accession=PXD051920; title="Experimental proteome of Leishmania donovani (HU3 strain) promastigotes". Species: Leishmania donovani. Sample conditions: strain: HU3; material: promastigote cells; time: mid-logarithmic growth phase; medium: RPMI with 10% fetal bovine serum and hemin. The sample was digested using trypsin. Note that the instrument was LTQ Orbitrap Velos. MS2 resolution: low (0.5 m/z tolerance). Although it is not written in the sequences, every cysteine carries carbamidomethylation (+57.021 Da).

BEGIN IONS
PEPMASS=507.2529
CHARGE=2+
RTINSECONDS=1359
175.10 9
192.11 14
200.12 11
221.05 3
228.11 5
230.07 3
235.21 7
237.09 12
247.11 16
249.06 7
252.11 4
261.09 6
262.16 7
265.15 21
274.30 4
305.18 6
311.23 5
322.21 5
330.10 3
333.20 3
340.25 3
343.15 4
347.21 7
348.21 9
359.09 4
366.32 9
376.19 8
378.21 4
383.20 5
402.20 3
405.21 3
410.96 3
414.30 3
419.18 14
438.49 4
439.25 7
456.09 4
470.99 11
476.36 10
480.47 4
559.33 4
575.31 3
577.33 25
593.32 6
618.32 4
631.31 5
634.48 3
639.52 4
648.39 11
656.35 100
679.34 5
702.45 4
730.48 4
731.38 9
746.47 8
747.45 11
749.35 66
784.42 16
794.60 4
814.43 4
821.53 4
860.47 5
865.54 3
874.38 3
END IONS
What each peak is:
y1 +R 175.10
y3 +TA 347.21
y4 +E 476.36
y5 +T 577.33
y6 +A 648.39
y7 +T 749.35
b2 +YT 265.15
y5-H2O 559.33
y6-NH3 631.31
y7-H2O 731.38
b2-H2O 247.11
b3-H2O 348.21
b4-H2O 419.18
a2 237.09
b3 or y7-H2O^2 366.32
Top candidate: YTTATETAR
Probability: 99%
Modifications: none
Molecular formula: C42H68N12O17
Error: +8.6 ppm
Matched intensity: 39%
Backbone bonds with an ion: 6 of 8
Observed mass: 1012.491 Da
Order not shown by the fragments: Y1-T2, T7-A8